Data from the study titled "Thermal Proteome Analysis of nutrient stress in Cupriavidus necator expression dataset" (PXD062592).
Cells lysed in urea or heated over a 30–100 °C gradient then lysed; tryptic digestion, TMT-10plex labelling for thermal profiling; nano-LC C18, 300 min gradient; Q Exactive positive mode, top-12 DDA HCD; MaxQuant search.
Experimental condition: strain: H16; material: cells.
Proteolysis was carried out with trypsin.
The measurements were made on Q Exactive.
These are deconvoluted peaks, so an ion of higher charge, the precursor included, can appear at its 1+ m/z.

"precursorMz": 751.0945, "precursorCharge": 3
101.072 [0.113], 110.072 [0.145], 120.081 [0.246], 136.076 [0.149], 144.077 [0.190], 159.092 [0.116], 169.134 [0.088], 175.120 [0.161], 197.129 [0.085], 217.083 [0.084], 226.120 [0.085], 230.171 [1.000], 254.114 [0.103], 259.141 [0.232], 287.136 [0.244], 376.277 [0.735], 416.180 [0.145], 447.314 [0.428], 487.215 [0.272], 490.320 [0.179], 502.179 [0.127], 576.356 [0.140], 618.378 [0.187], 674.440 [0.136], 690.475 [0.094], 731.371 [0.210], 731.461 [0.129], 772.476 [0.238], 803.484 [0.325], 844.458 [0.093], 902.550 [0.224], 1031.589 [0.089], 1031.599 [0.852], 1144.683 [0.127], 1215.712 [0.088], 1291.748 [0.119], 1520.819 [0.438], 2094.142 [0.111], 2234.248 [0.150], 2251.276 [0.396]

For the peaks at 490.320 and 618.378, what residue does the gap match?
Measured gap 128.058 versus residue mass 128.059: a match to glutamine (Q).

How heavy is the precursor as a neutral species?
2250.262 Da [(m/z − 1.00728) × 3].

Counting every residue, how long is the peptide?
Its length is 13 residues.

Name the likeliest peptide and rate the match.
[TMT6plex]-MK[TMT6plex]PTDLFNDLQNK[TMT6plex]
Chance of being right: 99%

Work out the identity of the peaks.
intact tag (230.171), b5 (1031.599), y1 (376.277), b9 (1520.819), prec (2251.276), imm F (120.081), y3 (618.378), y2 (490.320), y4 (731.461), b6 (1144.683), b7 (1291.748), imm Q (101.072), a2 (690.475)